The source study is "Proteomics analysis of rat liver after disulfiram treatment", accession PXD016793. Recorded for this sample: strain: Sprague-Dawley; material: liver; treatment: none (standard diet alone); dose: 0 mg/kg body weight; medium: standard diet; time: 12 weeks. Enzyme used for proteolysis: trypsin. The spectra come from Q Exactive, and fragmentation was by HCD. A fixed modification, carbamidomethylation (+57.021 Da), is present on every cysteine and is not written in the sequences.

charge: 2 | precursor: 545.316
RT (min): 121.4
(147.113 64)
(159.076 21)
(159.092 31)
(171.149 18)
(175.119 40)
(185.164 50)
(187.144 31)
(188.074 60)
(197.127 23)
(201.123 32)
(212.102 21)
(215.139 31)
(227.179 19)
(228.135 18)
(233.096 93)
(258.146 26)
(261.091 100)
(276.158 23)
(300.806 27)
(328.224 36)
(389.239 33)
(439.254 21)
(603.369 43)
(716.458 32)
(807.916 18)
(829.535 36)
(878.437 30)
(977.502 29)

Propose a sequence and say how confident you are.
- MELITILEK: 0.99

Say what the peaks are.
  261.091 b2
  233.096 a2
  147.113 y1
  603.369 y5
  328.224 internal LIT
  829.535 y7
  389.239 y3
  716.458 y6
  187.144 internal IT-CO
  215.139 internal IT
  258.146 y2-H2O
  197.127 internal IT-H2O
  276.158 y2